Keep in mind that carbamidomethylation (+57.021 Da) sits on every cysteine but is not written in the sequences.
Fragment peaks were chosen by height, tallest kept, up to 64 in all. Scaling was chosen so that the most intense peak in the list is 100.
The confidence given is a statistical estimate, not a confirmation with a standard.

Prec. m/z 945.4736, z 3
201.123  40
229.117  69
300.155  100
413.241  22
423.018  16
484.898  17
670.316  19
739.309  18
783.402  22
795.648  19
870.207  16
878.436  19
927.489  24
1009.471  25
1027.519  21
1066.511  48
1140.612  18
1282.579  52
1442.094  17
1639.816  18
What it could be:
- DIALPIEACVLMLLSEGMQEEGLFR (probable, 90%)
Modifications: only the fixed ones; Elemental formula: C124H204N30O39S3; Monoisotopic mass: 2833.4064 Da; Precursor mass error: -2.6 ppm; Bonds covered: 7 of 24; Order taken from the database: D1-I2, P5-L14, S15-E16, Q19-R25
Peak labels: y7 (878.436), y8 (1009.471), y9 (1066.511), y11 (1282.579), b2 (229.117), b3 (300.155), b4 (413.241), a2 (201.123)

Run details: Taxonomy: Cricetulus griseus. Sample details: strain: CHO-K1 (monoclonal antibody producing); material: cells; medium: SFM-II; treatment: 37 °C (no shift). Proteolytic enzyme: trypsin. Acquisition: HCD on Orbitrap Eclipse.